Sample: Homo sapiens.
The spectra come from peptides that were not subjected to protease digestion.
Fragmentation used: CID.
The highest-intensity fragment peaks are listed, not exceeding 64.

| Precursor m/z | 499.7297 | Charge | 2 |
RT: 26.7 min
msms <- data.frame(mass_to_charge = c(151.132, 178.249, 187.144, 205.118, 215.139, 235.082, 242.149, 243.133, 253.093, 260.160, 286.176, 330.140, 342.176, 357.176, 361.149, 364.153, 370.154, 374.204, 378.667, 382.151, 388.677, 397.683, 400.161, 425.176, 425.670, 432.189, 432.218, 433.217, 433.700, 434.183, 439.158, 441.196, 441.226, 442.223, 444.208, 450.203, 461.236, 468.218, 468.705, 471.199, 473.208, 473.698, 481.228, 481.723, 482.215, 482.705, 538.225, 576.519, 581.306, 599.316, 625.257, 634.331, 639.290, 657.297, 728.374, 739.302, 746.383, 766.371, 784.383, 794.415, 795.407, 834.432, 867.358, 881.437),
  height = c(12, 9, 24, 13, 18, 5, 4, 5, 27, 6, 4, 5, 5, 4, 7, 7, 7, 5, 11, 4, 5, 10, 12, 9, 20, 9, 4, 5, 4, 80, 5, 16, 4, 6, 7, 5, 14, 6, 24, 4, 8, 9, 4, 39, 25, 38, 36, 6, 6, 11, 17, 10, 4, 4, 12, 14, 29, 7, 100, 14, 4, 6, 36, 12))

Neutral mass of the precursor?
It is 997.445 Da, since (m/z − 1.00728) × 2 gives that value.

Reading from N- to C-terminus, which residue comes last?
Residue: leucine or isoleucine (L/I).

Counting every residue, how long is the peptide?
9 amino acid residues.

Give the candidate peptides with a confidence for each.
DHADVSNQL [0.99]

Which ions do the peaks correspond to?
{"b2-H2O": 235.082, "y2-H2O": 242.149, "y2-NH3": 243.133, "b2": 253.093, "y2": 260.160, "int(SNQ)": 330.140, "y3-NH3": 357.176, "b7-H2O(2+)": 361.149, "b7(2+)": 370.154, "y3": 374.204, "b8-H2O(2+)": 425.176, "b8-NH3(2+)": 425.670, "y8-NH3(2+)": 433.700, "b8(2+)": 434.183, "b4": 439.158, "y4-NH3": 444.208, "y4": 461.236, "b5": 538.225, "b6": 625.257, "b7": 739.302, "b8": 867.358}
Likely co-fragmented peptide: DHFASVHSV (2+), giving y2 205.118, y3 342.176, b3 400.161, b4 471.199, y6 599.316, b6 657.297, y7 746.383